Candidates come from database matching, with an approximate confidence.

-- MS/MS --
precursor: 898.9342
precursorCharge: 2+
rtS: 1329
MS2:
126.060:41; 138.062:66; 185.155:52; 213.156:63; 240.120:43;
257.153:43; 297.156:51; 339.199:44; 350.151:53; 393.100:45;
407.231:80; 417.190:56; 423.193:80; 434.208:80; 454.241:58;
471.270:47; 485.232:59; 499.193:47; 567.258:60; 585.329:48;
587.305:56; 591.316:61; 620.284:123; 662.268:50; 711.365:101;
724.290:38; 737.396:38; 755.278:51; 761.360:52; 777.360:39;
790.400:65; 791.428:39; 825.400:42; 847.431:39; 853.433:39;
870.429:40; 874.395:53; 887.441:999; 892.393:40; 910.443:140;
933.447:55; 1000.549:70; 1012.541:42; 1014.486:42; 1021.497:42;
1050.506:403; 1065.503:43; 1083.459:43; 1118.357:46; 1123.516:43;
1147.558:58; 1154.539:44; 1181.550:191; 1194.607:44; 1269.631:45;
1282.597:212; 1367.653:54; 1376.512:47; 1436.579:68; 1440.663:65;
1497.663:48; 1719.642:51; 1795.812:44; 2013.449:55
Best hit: VLSGGTTMYPGIADRMQ (very strong, 99%)
Molecular formula: C76H125N21O25S2 | Error: -3.3 ppm | Bonds covered: 7 of 16 | Order taken from the database: V1-G4, G5-T6, G11-I12, A13-Q17
Labelled peaks:
  620.284 y5
  790.400 y7 +GI
  887.441 y8 +P
  1050.506 y9 +Y
  1181.550 y10 +M
  1282.597 y11 +T
  1440.663 y13 +GT
  910.443 b9
  417.190 y3-NH3
  339.199 b4-H2O

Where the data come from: The sample was prepared from Homo sapiens. Recorded for this sample: run type: fraction series; strain: IHW09052; material: HLA-homozygous B lymphoblastoid cells; medium: RPMI with 15% fetal bovine serum and sodium pyruvate; extract: HLA-DQ-bound peptides (SPVL3 antibody affinity eluate); fraction: RP-HPLC fraction 21. No protease digestion was performed before the peptides were measured. What were the spectra measured on? TripleTOF 5600.